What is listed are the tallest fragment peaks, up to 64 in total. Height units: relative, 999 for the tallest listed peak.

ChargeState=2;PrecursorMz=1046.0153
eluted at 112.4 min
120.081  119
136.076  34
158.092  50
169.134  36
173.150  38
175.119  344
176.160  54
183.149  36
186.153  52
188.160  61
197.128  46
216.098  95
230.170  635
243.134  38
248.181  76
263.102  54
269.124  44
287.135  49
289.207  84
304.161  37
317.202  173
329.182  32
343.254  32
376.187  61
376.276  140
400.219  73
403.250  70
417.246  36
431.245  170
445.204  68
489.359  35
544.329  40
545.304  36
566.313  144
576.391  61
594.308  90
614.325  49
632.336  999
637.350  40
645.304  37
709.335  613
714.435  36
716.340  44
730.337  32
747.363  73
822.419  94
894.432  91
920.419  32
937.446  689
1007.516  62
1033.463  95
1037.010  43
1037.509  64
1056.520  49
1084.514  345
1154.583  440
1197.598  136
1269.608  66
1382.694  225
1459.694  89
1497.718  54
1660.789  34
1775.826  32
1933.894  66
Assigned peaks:
  120.081 F immonium
  136.076 Y immonium
  158.092 y1-NH3
  175.119 y1
  216.098 int SQ
  230.170 tag ion
  243.134 int LE
  263.102 int DF
  287.135 y2-NH3
  289.207 a1
  304.161 y2
  317.202 b1
  329.182 int SQL
  376.187 int LDF
  400.219 y3-NH3
  403.250 a2
  417.246 y3
  431.245 b2
  545.304 y4
  566.313 a3
  594.308 b3
  614.325 y5-H2O
  632.336 y5
  709.335 b4
  730.337 y6-NH3
  747.363 y6
  822.419 b5
  894.432 y7
  920.419 b6-NH3
  937.446 b6
  1007.516 y8
  1037.010 precursor-H2O^2
  1037.509 precursor-NH3^2
  1056.520 a7
  1084.514 b7
  1154.583 y9
  1197.598 b8
  1269.608 y10
  1382.694 y11
  1459.694 b10
  1497.718 y12
  1660.789 y13
Assignment: [+229.1629]-SNYDLDFIFDSQLER
Probability correct: 0.99
Modified residues: a TMT 6/10/11-plex tag on the N-terminus
Chemical formula: C91[13C]4H140N21[15N]O31
Calculated mass: 2090.0159 Da
Precursor error: +0.1 ppm
Matched intensity: 85%
Backbone bonds with an ion: 14 of 14
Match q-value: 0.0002
Measured neutral mass: 2090.016 Da

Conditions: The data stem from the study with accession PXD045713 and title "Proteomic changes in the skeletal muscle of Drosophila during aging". The biological source of the sample is Drosophila melanogaster. Conditions of this sample: run type: fraction series; strain: w1118; material: thorax (skeletal muscle), male; mixed conditions: age 1 week and 8 weeks; fraction: 15. Cleaved with trypsin. Spectra from Orbitrap Fusion, fragmentation method HCD.